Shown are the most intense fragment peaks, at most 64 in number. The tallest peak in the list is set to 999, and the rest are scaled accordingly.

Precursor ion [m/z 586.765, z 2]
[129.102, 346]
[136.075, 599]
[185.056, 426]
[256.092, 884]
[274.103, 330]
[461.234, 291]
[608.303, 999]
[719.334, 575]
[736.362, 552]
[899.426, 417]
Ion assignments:
  129.10 y1-H2O
  136.08 Y immonium
  185.06 b2-H2O
  256.09 b3-H2O
  274.10 b3
  461.23 y4
  608.30 y5
  719.33 y6-NH3
  736.36 y6
  899.43 y7
Rank 1: DSAYQFAQDK [90%]
Elemental formula: C51H73N13O19
Monoisotopic mass: 1171.5146 Da
Intensity explained: 100%
Bonds covered: 4 of 9
Neutral mass: 1171.515 Da

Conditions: Recorded for this sample: material: biological traces on historical clothing; extract: SDS-PAGE single band, trypsin digest. The proteins were cleaved with trypsin. MS/MS acquired on Orbitrap Astral.